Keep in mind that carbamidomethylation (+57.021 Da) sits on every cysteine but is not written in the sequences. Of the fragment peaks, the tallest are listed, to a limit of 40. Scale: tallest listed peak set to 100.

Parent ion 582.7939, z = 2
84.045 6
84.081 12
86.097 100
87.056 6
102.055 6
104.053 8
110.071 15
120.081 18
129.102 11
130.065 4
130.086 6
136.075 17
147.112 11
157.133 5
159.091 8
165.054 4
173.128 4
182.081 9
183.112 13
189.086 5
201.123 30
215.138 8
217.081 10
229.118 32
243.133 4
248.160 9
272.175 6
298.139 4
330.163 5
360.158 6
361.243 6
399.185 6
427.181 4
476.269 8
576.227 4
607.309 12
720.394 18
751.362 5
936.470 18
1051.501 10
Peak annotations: E-H2O immonium (84.045); K-NH3 immonium (84.081); L/I immonium (86.097); E immonium (102.055); M immonium (104.053); y1-H2O (129.102); y1-NH3 (130.086); y1 (147.112); int(SE-CO) (189.086); a2 (201.123); int(IT) (215.138); int(SE) (217.081); b2 (229.118); int(EL) (243.133); y2 (248.160); b3-H2O (298.139); int(SEL) (330.163); int(LMD) (360.158); y3 (361.243); b4-H2O (427.181); y4 (476.269); y5 (607.309); y6 (720.394); y8 (936.470); y9 (1051.501)
Proposed sequence: LDSELMDITK, 99%
Elemental formula: C49H85N11O19S
Monoisotopic mass: 1163.5744 Da
Precursor mass error: -1.0 ppm
Bond coverage: 8 of 9
From protein: Nuclear pore complex protein Nup155 (NUP155, O75694)
Location: 1178-1187
Protein's organism: Homo sapiens
Observed mass: 1163.573 Da
Order not shown by the fragments: S3-E4

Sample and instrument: The sample was taken from Homo sapiens. Conditions of this sample: strain: K562; treatment: none (nuclear proteome); extract: nuclear extract, FASP digest; method: label-free, SAX fractionation; fraction: SAX pH 4. Fragmented by HCD.